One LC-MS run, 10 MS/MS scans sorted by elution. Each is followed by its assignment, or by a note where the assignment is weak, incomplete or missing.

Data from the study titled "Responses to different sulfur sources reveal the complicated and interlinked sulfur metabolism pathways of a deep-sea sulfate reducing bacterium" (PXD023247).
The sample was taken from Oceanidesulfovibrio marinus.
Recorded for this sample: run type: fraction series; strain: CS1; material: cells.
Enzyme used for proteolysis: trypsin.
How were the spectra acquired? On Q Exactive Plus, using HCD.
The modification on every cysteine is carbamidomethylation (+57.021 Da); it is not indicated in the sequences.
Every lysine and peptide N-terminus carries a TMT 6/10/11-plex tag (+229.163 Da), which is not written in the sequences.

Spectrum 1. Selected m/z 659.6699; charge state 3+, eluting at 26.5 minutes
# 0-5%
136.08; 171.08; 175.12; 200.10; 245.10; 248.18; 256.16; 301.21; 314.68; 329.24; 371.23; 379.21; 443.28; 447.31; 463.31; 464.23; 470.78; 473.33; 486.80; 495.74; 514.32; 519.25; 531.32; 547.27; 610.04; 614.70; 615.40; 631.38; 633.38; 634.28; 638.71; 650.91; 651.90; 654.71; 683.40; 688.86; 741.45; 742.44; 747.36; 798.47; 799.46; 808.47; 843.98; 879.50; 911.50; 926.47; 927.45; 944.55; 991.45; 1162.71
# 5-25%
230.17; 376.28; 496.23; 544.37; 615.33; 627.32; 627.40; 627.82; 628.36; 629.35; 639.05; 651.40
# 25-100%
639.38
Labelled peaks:
ion	m/z
y1 +R	175.12
y4 +NTE	519.25
y5 +N[+0.9840]	634.28
y6 +L	747.36
y8 +PM[+15.9949]	991.45
y8 2+	496.23
b1 +V	329.24
b2 +N	443.28
b3 +A	514.32
b4 +N	628.36
b5 +I	741.45
b6 +G	798.47
y8-CH4SO	927.45
y8-CH4SO 2+	464.23
whole tag	230.17
Possible identities: {"VNANIGTSPM[+15.9949]LN[+0.9840]NTER": "fairly high", "VNANIGTSPM[+15.9949]LNN[+0.9840]TER": "very low"}
Bond coverage: 11 of 15 | Neutral mass: 1975.988 Da | Residues the ladder does not order: T7-S8, P9-M10, N13-E15

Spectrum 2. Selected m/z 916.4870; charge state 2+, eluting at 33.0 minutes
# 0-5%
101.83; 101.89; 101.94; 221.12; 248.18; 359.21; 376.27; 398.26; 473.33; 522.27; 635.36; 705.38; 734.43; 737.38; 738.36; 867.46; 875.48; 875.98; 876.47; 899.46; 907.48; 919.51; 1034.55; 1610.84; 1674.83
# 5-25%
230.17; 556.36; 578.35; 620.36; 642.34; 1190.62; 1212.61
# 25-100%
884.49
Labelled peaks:
ion	m/z
y1 +K	376.27
y3 +PM[+15.9949]	620.36
y11 2+	737.38
b1 +E	359.21
b2 +Y	522.27
b3 +L	635.36
b4 +V	734.43
b6 +GQ	919.51
b9 +GVD[+21.9819]	1212.61
y3-CH4SO	556.36
y8-CH4SO	1034.55
y11-CH4SO 2+	705.38
precursor-CH4SO 2+	884.49
precursor-H2O 2+	907.48
whole tag	230.17
Possible identities: {"EYLVGQGVDPM[+15.9949]K with a sodium ion in place of a proton (+21.982 Da) (unlocalised)": "fairly high"}
Taxon: Oceanidesulfovibrio marinus | Neutral mass: 1830.959 Da

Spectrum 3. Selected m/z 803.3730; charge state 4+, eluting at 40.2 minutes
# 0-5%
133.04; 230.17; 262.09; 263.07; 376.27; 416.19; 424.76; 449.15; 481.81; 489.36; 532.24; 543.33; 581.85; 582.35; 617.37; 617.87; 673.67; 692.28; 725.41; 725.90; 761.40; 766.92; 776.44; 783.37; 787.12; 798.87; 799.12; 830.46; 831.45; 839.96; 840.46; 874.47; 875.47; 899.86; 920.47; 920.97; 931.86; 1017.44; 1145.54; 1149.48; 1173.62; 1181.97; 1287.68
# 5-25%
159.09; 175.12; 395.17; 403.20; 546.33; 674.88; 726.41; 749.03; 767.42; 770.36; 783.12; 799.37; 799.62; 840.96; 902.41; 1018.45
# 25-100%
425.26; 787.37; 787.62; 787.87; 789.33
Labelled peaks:
ion	m/z
y1 +R	175.12
y4 +GGN	403.20
y5 +E	532.24
y6 +C	692.28
y7 +P	789.33
y7 2+	395.17
y8 +I	902.41
y15 2+	931.86
b3 2+ +KFD	425.26
b4 2+ +I	481.81
b5 2+ +E	546.33
b6 2+ +A	581.85
b7 2+ +A	617.37
b8 2+ +D	674.88
b9 2+ +T	725.41
b11 2+ +TQ	839.96
y15-CH4SO 2+	899.86
b10-H2O 2+	766.92
precursor-CH4SO 4+	787.37
precursor-H2O 4+	798.87
imm(C(cam))	133.04
imm(W)	159.09
whole tag	230.17
b6 2+ M+1	582.35
b7 2+ M+1	617.87
b9 2+ M+1	725.90
b9 2+ M+2	726.41
b10-H2O 2+ M+1	767.42
precursor-CH4SO 4+ M+1	787.62
precursor-CH4SO 4+ M+2	787.87
precursor-H2O 4+ M+1	799.12
precursor-H2O 4+ M+2	799.37
precursor-H2O 4+ M+3	799.62
b11 2+ M+1	840.46
b11 2+ M+2	840.96
Possible identities: {"KFDIEAADTTQCWM[+15.9949]DIPCEGGNR with a sodium ion in place of a proton (+21.982 Da) (unlocalised)": "fairly high"}
Taxon: Oceanidesulfovibrio marinus | Neutral mass: 3209.463 Da

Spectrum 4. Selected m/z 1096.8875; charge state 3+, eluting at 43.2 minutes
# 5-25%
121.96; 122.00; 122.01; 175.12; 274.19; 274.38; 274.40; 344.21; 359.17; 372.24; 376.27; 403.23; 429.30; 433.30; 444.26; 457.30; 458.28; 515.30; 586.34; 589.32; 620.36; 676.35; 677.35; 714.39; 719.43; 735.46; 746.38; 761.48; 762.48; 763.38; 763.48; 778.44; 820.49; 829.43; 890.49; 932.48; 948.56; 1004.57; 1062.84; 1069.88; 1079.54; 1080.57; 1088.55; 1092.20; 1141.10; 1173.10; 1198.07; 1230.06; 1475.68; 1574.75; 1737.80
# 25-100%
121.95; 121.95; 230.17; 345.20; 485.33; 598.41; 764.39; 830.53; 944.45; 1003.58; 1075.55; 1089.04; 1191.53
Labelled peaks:
ion	m/z
y1 +K	376.27
y2 +G	433.30
y6	830.53
y19 2+	1173.10
b1 +D	345.20
b2 +V	444.26
b3 +A	515.30
b4 +A	586.34
b5 +Q	714.39
b6 +D	829.43
b7 +D	944.45
b20 2+	1230.06
y19-CH4SO 2+	1141.10
precursor-CH4SO 3+	1075.55
whole tag	230.17
Possible identities: {"DVAAQDDPVGAM[+15.9949]ETMWQRPN[+0.9840]GLQVGK": "low", "DVAAQDDPVGAMETM[+15.9949]WQRPN[+0.9840]GLQVGK": "low"}
Taxon: Oceanidesulfovibrio marinus | Neutral mass: 3287.641 Da

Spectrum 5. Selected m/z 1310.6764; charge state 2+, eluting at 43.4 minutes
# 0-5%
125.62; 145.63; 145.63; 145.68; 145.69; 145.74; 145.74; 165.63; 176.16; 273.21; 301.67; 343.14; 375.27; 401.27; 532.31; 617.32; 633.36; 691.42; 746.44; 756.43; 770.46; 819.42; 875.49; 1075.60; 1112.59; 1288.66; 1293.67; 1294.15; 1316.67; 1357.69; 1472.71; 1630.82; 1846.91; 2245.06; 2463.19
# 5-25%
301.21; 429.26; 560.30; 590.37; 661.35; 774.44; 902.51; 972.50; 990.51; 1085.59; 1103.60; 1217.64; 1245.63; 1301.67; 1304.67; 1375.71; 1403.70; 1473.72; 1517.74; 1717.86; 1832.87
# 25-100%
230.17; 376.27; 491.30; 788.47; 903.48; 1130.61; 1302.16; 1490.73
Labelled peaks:
ion	m/z
y1 +K	376.27
y2 +D	491.30
y3 +V	590.37
y4 +T	691.42
y5 +P	788.47
y6 +N	902.51
y8 +PM	1130.61
y9 +D	1245.63
y10 +A	1316.67
y11 +S	1403.70
y12 +N	1517.74
y13 +I	1630.82
y14 +S	1717.86
y15 +E	1846.91
b1 +A	301.21
b2 +Q	429.26
b3 +M	560.30
b4 +T	661.35
b5 +L	774.44
b6 +E	903.48
b7 +S	990.51
b8 +I	1103.60
b9 +N	1217.64
b10 +S	1304.67
b11 +A	1375.71
b12 +D	1490.73
b15 +PMN	1832.87
b19	2245.06
y5-H2O	770.46
y8-H2O	1112.59
b5-H2O	756.43
b7-H2O	972.50
b8-H2O	1085.59
b11-H2O	1357.69
b12-H2O	1472.71
b12-NH3	1473.72
a1	273.21
a2	401.27
a3	532.31
a4	633.36
a5	746.44
a6	875.49
a8	1075.60
precursor-H2O 2+	1301.67
precursor-NH3 2+	1302.16
internal PMN	343.14
whole tag	230.17
Possible identities: {"AQMTLESINSADPMNPTVDK": "high"}
Bond coverage: 18 of 19 | Neutral mass: 2619.338 Da | Residues the ladder does not order: P13-M14

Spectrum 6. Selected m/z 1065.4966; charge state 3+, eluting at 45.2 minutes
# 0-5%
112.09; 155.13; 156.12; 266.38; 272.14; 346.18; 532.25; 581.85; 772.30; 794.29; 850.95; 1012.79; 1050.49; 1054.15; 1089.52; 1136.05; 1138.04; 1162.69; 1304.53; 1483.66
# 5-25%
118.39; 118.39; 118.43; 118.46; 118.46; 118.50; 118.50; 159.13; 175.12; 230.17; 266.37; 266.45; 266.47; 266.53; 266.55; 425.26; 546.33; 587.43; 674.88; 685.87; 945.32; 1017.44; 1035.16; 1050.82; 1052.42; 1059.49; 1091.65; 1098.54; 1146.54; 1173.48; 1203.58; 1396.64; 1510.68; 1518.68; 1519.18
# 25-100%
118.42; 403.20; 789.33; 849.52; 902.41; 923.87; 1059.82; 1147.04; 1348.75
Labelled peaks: no assignments
Possible identities: no reliable match
Neutral mass: 3193.468 Da

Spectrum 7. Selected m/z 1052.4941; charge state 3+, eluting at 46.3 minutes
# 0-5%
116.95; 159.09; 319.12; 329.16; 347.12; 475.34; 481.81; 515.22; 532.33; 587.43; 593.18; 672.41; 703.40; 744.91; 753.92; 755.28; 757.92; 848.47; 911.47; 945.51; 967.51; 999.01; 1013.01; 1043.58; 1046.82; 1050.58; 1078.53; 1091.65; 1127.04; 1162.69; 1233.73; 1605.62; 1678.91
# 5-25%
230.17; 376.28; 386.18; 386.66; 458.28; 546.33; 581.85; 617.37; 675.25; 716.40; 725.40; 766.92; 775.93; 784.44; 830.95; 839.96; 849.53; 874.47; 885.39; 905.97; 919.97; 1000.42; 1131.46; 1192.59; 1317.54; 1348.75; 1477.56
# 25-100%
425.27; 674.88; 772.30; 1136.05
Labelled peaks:
ion	m/z
y3 +GN[-17.0265]R	329.16
y4 +G	386.18
y5 +E	515.22
y6 +C	675.25
y7 +P	772.30
y7 2+	386.66
y8 +I	885.39
y9 +D	1000.42
y10 +M	1131.46
y11 +W	1317.54
y12 +C	1477.56
y13 +Q	1605.62
b1 +K	587.43
b3 +FD	849.53
b3 2+	425.27
b4 2+ +I	481.81
b5 +E	1091.65
b5 2+	546.33
b6 +A	1162.69
b6 2+	581.85
b7 +A	1233.73
b7 2+	617.37
b8 +D	1348.75
b8 2+	674.88
b9 2+ +T	725.40
b10 2+ +T	775.93
b11 +Q	1678.91
b11 2+	839.96
b12 2+ +C	919.97
b13 2+ +W	1013.01
b14 2+ +M	1078.53
b15 2+ +D	1136.05
b16 2+ +I	1192.59
y7-NH3	755.28
b9-H2O 2+	716.40
b10-H2O 2+	766.92
b11-H2O 2+	830.95
b12-NH3 2+	911.47
b15-H2O 2+	1127.04
precursor-NH3 3+	1046.82
internal CW-CO	319.12
internal CW	347.12
internal CWMD	593.18
imm(W)	159.09
whole tag	230.17
Possible identities: {"KFDIEAADTTQCWMDIPCEGGN[-17.0265]R": "medium"}
Neutral mass: 3154.460 Da

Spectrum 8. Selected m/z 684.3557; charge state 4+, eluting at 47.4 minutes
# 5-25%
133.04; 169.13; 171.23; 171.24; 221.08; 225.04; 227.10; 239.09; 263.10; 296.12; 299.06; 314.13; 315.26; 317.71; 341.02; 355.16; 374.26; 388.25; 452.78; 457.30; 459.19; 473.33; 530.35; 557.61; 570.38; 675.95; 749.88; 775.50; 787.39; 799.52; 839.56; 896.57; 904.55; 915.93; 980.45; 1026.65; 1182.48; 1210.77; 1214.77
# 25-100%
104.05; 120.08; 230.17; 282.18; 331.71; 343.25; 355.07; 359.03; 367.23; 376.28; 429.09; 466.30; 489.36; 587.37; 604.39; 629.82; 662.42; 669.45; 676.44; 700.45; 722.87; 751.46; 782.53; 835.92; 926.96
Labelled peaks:
ion	m/z
y1 +K	376.28
y2 +I	489.36
y3 +D	604.39
y4 +F	751.46
y12 2+	787.39
y13 2+ +P	835.92
y14 2+ +C	915.93
y15 2+ +E	980.45
b1 +H	367.23
b2 +V	466.30
b3 2+ +P	282.18
b4 +V	662.42
b4 2+	331.71
b5 +I	775.50
b5 2+	388.25
b6 +E	904.55
b6 2+	452.78
b11 2+	749.88
b15 2+	926.96
internal FD	263.10
internal PAGE	355.16
imm(M)	104.05
imm(F)	120.08
imm(C(cam))	133.04
whole tag	230.17
Possible identities: {"HVPVIECPESVPAGEMFDIK with a sodium ion in place of a proton (+21.982 Da); the site is not settled": "fairly high"}
Taxon: Oceanidesulfovibrio marinus | Neutral mass: 2733.394 Da

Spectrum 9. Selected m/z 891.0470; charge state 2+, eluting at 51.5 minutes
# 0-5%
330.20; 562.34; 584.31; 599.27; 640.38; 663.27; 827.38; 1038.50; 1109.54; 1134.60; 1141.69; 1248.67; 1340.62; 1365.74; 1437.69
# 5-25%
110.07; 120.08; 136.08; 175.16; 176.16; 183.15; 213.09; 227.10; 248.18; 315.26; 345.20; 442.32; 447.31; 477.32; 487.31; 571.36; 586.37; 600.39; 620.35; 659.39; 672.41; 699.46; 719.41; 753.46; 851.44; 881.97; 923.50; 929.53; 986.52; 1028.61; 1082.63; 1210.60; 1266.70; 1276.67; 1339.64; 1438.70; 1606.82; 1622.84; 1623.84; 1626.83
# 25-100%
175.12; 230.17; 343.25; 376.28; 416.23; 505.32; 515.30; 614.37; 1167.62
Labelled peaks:
ion	m/z
y1 +K	376.28
y2 +T	477.32
y3 +Y	640.38
y4 +L	753.46
y7 +TEV	1082.63
b3 +SGI	487.31
b4 +L	600.39
b5 +V	699.46
b8 +TEV	1028.61
b9 +L	1141.69
imm(Y)	136.08
whole tag	230.17
Possible identities: {"SGILVTEVLYTK": "fairly high"}
Bond coverage: 7 of 11 | Taxon: Oceanidesulfovibrio marinus | Neutral mass: 1780.079 Da | Residues the ladder does not order: S1-I3, T6-V8

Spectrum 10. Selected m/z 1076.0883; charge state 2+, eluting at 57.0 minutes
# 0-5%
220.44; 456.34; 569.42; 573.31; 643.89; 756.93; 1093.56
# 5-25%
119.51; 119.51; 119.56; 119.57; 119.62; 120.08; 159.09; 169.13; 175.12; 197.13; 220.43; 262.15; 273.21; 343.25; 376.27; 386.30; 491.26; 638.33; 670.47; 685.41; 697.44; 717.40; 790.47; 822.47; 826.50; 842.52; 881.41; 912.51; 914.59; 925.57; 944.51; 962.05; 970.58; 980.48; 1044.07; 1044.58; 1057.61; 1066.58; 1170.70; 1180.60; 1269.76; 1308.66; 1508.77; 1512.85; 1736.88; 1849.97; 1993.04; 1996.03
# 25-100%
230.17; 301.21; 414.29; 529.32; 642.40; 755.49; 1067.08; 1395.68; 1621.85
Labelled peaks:
ion	m/z
y1 +R	175.12
y2 +S	262.15
y4 +TQ	491.26
y5 +F	638.33
y7 +NE	881.41
y8 +V	980.48
y9 +L	1093.56
y10 +S	1180.60
y11 +Q	1308.66
y12 +S	1395.68
y13 +L	1508.77
y14 +L	1621.85
y15 +D	1736.88
y16 +I	1849.97
b1 +A	301.21
b2 +I	414.29
b3 +D	529.32
b4 +L	642.40
b5 +L	755.49
b6 +S	842.52
b7 +Q	970.58
b8 +S	1057.61
b9 +L	1170.70
b10 +V	1269.76
b12 +NE	1512.85
a1	273.21
a2	386.30
precursor-H2O 2+	1066.58
precursor-NH3 2+	1067.08
imm(F)	120.08
whole tag	230.17
Possible identities: {"AIDLLSQSLVNEFTQSR at M+1": "high"}
Bond coverage: 14 of 16 | Neutral mass: 2150.162 Da (M+1 peak) | Residues the ladder does not order: N11-E12, T14-Q15